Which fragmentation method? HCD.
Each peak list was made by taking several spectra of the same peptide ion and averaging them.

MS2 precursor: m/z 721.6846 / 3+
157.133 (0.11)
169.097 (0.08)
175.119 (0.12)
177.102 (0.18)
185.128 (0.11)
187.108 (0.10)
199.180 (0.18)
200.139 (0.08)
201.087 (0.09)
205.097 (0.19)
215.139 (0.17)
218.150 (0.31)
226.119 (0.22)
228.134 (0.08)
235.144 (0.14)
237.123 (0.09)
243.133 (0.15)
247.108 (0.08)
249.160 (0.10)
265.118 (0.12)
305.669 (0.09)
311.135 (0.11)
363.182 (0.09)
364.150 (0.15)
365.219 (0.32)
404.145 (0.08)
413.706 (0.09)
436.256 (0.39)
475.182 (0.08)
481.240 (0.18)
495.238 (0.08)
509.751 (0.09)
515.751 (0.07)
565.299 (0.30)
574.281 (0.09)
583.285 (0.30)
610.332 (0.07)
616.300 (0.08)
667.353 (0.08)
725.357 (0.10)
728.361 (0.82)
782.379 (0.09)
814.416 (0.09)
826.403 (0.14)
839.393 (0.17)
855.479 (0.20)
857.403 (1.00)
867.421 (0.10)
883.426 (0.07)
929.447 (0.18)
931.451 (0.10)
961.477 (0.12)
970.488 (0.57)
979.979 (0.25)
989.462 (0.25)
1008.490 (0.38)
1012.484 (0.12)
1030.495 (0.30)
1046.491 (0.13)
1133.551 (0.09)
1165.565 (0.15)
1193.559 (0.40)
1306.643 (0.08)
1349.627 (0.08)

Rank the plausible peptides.
FGPQIRN(+0.98)DTYLEYEAFAK (99%)

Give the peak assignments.
177.102 → a2
200.139 → y2-H2O
201.087 → int(EA)
205.097 → b2
215.139 → int(LE-CO)
218.150 → y2
226.119 → int(PQ)
237.123 → int(TY-CO)
243.133 → int(LE)
247.108 → int(TY-H2O)
265.118 → int(TY)
364.150 → int(YEA)
365.219 → y3
436.256 → y4
515.751 → b9++
565.299 → y5
610.332 → int(PQIRN(+0.98))
725.357 → int(PQIRN(+0.98)D)
728.361 → y6
814.416 → b7
839.393 → y7-H2O
857.403 → y7
867.421 → y14++
929.447 → b8
931.451 → y15++
970.488 → y8
979.979 → y16++
1008.490 → y17++
1012.484 → b9-H2O
1030.495 → b9
1133.551 → y9
1165.565 → a10
1193.559 → b10
1306.643 → b11
1349.627 → y11

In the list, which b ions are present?
b2, b7, b8, b9, b10 and b11.

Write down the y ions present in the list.
y2, y3, y4, y5, y6, y7, y8, y9, y11, y14, y15, y16 and y17.

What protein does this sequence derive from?
Nucleoside-specific channel-forming protein Tsx (tsx, P0A927), residues 49 to 66.